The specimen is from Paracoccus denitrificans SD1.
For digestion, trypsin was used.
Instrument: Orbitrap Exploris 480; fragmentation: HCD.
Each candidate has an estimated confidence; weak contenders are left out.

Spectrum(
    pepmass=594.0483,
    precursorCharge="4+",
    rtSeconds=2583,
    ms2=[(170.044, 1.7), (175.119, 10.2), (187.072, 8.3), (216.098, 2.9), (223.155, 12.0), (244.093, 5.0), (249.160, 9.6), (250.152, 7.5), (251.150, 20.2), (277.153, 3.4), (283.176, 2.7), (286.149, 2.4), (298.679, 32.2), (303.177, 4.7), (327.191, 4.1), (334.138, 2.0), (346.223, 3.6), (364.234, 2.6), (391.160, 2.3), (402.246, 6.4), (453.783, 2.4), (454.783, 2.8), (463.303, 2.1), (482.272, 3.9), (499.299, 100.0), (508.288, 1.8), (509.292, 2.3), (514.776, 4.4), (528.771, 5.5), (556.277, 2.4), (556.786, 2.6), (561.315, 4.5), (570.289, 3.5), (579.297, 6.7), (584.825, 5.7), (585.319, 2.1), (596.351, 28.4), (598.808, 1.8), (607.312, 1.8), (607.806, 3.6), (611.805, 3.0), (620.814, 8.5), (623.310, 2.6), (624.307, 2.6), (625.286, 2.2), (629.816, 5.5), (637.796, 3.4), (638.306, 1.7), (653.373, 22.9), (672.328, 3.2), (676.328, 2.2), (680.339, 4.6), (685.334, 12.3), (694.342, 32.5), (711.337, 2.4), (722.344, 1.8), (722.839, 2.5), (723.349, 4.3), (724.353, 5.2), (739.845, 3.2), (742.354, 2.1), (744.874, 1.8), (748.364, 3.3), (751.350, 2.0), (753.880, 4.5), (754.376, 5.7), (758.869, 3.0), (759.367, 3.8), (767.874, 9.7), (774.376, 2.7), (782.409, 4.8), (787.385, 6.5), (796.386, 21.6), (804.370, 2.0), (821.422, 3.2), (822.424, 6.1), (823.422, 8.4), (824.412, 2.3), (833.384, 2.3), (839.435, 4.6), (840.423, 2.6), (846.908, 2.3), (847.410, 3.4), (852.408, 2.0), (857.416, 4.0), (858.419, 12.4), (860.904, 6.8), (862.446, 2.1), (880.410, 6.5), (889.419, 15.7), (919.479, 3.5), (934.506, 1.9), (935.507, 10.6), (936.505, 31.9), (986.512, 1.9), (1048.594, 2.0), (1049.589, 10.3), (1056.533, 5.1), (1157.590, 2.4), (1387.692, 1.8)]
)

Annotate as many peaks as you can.
175.119 = y1+, 303.177 = y2+, 402.246 = y3+, 499.299 = y4+, 250.152 = y4++, 596.351 = y5+, 298.679 = y5++, 653.373 = y6+, 327.191 = y6++, 782.409 = y7+, 839.435 = y8+, 986.512 = y9+, 858.419 = y16++, 277.153 = b2+, 561.315 = b4+, 862.446 = b7+, 919.479 = b8+, 1056.533 = b9+, 528.771 = b9++, 1157.590 = b10+, 579.297 = b10++, 629.816 = b11++, 1387.692 = b12+, 694.342 = b12++, 767.874 = b13++, 796.386 = b14++, 860.904 = b15++, 889.419 = b16++, 286.149 = y2-NH3+, 482.272 = y4-NH3+, 821.422 = y8-H2O+, 570.289 = b10-H2O++, 620.814 = b11-H2O++, 685.334 = b12-H2O++, 758.869 = b13-H2O++, 759.367 = b13-NH3++, 787.385 = b14-H2O++, 880.410 = b16-H2O++, 249.160 = a2+, 187.072 = internal-GE, 244.093 = internal-GEG, 334.138 = internal-EFG, 391.160 = internal-FGEG

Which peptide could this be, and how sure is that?
* IYQRPFGGHTTEFGEGPPVQR	high, 99%

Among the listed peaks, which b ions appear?
b2, b4, b7, b8, b9, b10, b11, b12, b13, b14, b15 and b16.

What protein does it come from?
Succinate dehydrogenase flavoprotein subunit (sdhA, Q59661), residues 117 to 137 (other genes whose proteins hold it: 1).

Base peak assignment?
m/z 499.299 represents y4+, namely the last 4 residues (PVQR), charge 1+.

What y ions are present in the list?
y1, y2, y3, y4, y5, y6, y7, y8, y9 and y16.